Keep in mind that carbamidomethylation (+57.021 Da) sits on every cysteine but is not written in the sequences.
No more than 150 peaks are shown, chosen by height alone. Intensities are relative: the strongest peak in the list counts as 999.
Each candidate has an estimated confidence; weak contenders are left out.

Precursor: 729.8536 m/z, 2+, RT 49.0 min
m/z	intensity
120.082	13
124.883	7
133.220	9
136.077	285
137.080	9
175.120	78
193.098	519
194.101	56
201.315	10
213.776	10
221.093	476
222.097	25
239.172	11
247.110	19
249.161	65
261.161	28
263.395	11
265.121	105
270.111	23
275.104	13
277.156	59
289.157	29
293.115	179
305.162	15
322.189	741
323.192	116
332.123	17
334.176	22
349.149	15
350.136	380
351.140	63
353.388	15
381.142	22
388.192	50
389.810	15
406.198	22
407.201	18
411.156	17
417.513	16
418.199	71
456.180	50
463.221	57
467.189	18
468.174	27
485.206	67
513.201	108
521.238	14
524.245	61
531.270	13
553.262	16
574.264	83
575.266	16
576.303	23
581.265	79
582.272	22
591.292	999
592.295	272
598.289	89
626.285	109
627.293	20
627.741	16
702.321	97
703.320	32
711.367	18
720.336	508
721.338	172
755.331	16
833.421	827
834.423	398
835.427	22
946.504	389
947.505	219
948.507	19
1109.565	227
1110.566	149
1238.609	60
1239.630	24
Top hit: GYQ[Deamidated]YLLEPGDFR, probability 99%
Mods: deamidation on Q3
Elemental formula: C68H95N15O21
Calculated monoisotopic mass: 1457.6827 Da
Share of listed intensity explained: 91%
Bond coverage: 8 of 11
Protein match: Beta-crystallin B1 (CRYBB1, P53674)
Taxon: Homo sapiens
Measured neutral mass: 1457.693 Da
Marked peaks: 591.292 = y5; 833.421 = y7; 322.189 = y2; 193.098 = a2; 720.336 = y6; 221.093 = b2; 834.423 = y7 13C; 946.504 = y8; 350.136 = b3; 136.077 = immonium Y; 592.295 = y5 13C; 1109.565 = y9; 947.505 = y8 13C; 293.115 = int. YQ[Deamidated]; 721.338 = y6 13C; 1110.566 = y9 13C; 323.192 = y2 13C; 626.285 = b5; 513.201 = b4; 265.121 = int. YQ[Deamidated]-CO; 702.321 = y6-H2O; 598.289 = a5; 574.264 = y5-NH3; 175.120 = y1; 485.206 = a4; 249.161 = int. YL-CO; 351.140 = b3 13C; 1238.609 = y10; 277.156 = int. YL; 194.101 = a2 13C; 456.180 = int. YQ[Deamidated]Y; 703.320 = y6-H2O 13C; 222.097 = b2 13C; 270.111 = int. PGD; 406.198 = int. Q[Deamidated]YL; 835.427 = y7 13C2; 627.293 = b5 13C; 948.507 = y8 13C2; 332.123 = b3-H2O; 575.266 = y5-NH3 13C; 305.162 = y2-NH3; 120.082 = immonium F; 137.080 = immonium Y 13C

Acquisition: The sample originates from Homo sapiens. Digested with trypsin. Method used for fragmentation: HCD.